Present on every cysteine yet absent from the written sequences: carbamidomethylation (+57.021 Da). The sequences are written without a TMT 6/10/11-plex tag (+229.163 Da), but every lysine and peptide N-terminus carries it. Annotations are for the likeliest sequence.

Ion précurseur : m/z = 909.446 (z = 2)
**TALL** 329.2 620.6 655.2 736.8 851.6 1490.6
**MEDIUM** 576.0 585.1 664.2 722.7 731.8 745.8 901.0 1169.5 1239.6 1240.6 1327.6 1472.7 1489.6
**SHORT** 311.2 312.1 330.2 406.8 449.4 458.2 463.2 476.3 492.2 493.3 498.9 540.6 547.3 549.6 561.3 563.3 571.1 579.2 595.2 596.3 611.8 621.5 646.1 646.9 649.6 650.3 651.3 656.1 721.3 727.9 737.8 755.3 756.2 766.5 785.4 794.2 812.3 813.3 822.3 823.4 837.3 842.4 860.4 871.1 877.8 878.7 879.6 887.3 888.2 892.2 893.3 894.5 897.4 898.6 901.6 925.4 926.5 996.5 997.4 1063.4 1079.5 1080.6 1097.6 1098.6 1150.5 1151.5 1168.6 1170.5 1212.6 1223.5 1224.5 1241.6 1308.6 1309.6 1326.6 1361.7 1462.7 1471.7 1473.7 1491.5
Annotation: {"329.2": "y(3)", "492.2": "y(4)", "650.3": "y(6)", "721.3": "y(7)", "1223.5": "y(12)", "595.2": "b(3)", "755.3": "b(4)", "925.4": "b(6)", "996.5": "b(7)", "1097.6": "b(8)", "1168.6": "b(9)", "585.1": "b(9)(2+)", "1239.6": "b(10)", "620.6": "b(10)(2+)", "1326.6": "b(11)", "664.2": "b(11)(2+)", "1489.6": "b(12)", "745.8": "b(12)(2+)", "312.1": "y(3)-17", "794.2": "b(5)-18", "1079.5": "b(8)-18", "1080.6": "b(8)-17", "1151.5": "b(9)-17", "576.0": "b(9)-18(2+)", "1309.6": "b(11)-17", "1471.7": "b(12)-18", "1472.7": "b(12)-17", "596.3": "b(3) iso1", "651.3": "y(6) iso1", "926.5": "b(6) iso1", "1224.5": "y(12) iso1", "1473.7": "b(12)-17 iso1"}
Possible identities:
#1 NNHCGIATAASYPNV - 0.99
Molecular formula: C74[13C]4H121N22[15N]O25S
Monoisotopic mass: 1816.8729 Da
Matched intensity: 35%
Cleavages seen: 9 of 14
Species: Homo sapiens
Precursor neutral mass: 1816.877 Da

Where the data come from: Sampled organism(s): Homo sapiens. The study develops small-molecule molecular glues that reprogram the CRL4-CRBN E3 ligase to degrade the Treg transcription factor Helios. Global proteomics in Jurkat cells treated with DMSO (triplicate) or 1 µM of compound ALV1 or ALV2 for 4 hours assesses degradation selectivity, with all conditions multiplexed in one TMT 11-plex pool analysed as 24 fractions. The sample: run type: fraction series; strain: Jurkat; material: cells; health: T-cell acute lymphoblastic leukemia cell line; time: 4 hours; tmt channels: vehicle (DMSO) x3, ALV1 1 µM, ALV2 1 µM; fraction: 2. The protein sample was treated with trypsin for digestion. Instrument and fragmentation method: Orbitrap Fusion Lumos, CID. MS2 resolution: low (0.5 m/z tolerance).